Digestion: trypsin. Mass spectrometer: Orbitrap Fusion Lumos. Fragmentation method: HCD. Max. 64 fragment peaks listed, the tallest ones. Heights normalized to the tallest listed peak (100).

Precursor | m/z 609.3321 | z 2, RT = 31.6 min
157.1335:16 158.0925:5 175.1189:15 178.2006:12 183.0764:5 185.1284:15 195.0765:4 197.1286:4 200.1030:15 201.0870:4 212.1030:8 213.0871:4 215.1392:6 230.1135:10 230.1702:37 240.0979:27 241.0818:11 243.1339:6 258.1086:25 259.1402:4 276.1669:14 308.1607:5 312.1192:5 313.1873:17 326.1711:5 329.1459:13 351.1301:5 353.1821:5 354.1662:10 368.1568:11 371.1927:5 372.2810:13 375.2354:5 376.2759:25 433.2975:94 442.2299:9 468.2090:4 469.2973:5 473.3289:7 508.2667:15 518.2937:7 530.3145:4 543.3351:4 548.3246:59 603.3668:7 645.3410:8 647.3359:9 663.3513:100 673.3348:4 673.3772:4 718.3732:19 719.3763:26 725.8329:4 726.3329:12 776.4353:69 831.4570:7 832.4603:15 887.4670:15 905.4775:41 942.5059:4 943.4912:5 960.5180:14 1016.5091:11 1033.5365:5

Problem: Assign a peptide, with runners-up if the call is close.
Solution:
1. LAQELDDGK[TMT6plex]	0.99

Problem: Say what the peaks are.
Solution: 376.2759 y1; 433.2975 y2; 548.3246 y3; 663.3513 y4; 776.4353 y5; 905.4775 y6; 1033.5365 y7; 185.1284 b2; 313.1873 b3; 442.2299 b4; 530.3145 y3-H2O; 645.3410 y4-H2O; 887.4670 y6-H2O; 1016.5091 y7-NH3; 508.2667 y7-H2O++; 157.1335 a2; 200.1030 internal AQ; 215.1392 internal EL-CO; 230.1135 internal QE-CO; 240.0979 internal QE-H2O; 243.1339 internal EL; 258.1086 internal QE; 329.1459 internal AQE; 353.1821 internal QEL-H2O; 371.1927 internal QEL; 230.1702 intact tag